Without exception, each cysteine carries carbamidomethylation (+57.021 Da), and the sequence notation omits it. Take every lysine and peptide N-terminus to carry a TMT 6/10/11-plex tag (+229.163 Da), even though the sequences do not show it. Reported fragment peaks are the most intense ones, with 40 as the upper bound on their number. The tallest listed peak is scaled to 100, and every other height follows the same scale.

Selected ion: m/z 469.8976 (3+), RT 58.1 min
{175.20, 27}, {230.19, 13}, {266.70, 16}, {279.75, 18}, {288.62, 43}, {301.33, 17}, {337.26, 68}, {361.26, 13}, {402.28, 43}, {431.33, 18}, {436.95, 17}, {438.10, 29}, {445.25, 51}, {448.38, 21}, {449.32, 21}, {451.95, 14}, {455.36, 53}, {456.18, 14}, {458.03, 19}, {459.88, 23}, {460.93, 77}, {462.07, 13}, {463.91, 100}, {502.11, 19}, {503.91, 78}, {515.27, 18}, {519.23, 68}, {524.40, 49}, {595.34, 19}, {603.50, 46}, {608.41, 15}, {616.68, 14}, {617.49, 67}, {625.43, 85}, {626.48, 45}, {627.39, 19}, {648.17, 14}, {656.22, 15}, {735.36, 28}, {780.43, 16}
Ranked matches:
- GDRDSEGTWR [confident, 99%]
Modified residues: only the fixed ones | Chemical formula: C55[13C]4H91N18[15N]O21 | Mass error: -2.3 ppm | Share of listed intensity explained: 49% | Backbone bonds with an ion: 7 of 9 | Protein: Eukaryotic translation initiation factor 3 subunit A (Eif3a, Q1JU68) | Residues: 891-900 | Species: Rattus norvegicus | Order not fixed by the main ion series: G1-D2, G7-T8
Peak annotations: y1 175.20, y2 361.26, y4 519.23, y5 648.17, y6 735.36, y8 2+ 503.91, b2 402.28, b3 2+ 279.75, b4 2+ 337.26, b6 2+ 445.25, b8 2+ 524.40, b9 2+ 617.49, b8-H2O 2+ 515.27, b9-H2O 2+ 608.41, parent-H2O 3+ 463.91

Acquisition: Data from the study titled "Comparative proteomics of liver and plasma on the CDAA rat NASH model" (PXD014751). Sample from Rattus norvegicus. The sample: strain: Han Wistar (RjHan:WI); time: 12 weeks on diet; diet: CDAA and CSAA animals mixed in one TMT plex. The peptides come from proteins digested with trypsin. Instrument: Orbitrap Fusion Lumos, CID. MS2 resolution: low (0.5 m/z tolerance).